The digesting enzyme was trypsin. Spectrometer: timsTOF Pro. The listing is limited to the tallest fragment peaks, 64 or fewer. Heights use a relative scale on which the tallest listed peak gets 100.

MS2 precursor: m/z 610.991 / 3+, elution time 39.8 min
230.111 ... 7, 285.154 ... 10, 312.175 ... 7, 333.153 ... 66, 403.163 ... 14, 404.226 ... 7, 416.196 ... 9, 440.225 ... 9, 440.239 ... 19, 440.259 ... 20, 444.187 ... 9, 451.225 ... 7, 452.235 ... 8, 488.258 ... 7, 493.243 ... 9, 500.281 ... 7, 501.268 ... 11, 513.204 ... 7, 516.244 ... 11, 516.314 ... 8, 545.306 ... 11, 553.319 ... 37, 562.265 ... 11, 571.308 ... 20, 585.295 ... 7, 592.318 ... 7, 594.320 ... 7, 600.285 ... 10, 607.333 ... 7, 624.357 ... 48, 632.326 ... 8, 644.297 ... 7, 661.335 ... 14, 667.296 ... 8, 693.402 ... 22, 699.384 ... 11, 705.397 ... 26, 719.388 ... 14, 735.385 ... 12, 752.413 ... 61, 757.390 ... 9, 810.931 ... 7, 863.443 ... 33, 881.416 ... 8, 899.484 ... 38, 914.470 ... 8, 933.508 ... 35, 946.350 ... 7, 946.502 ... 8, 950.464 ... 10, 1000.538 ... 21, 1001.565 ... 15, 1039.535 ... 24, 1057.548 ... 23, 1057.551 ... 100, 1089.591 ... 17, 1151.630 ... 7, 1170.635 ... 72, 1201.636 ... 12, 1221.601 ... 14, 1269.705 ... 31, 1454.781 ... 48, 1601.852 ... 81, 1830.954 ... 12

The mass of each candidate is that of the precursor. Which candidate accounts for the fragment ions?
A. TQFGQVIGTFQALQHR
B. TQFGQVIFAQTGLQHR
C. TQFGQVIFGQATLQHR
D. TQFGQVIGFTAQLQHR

A, peptide TQFGQVIGTFQALQHR.

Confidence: 99%
Peak identities:
  1057.551 y(9)
  1601.852 y(14)
  1170.635 y(10)
  333.153 internal QFG
  752.413 y(6)
  624.357 y(5)
  1454.781 y(13)
  899.484 y(7)
  553.319 y(4)
  1269.705 y(11)
  1039.535 y(9)-H2O
  1000.538 y(8)
  440.239 y(3)
  661.335 b(6)
  719.388 y(13)-NH3^2
  735.385 y(6)-NH3
  1830.954 prec
  562.265 b(5)
  699.384 y(12)^2
  285.154 internal GQV
  416.196 b(4)-H2O
  757.390 b(7)-NH3
  914.470 b(9)-H2O
  312.175 y(2)
  230.111 b(2)
  644.297 b(6)-NH3
  607.333 y(5)-NH3
Probably co-isolated: MGVDILVMGGTK, charge 2, m/z 610.82; its peaks: b(4) 403.163, y(5) 493.243, b(5) 516.244, y(7) 705.397, y(9) 933.508, y(11) 1089.591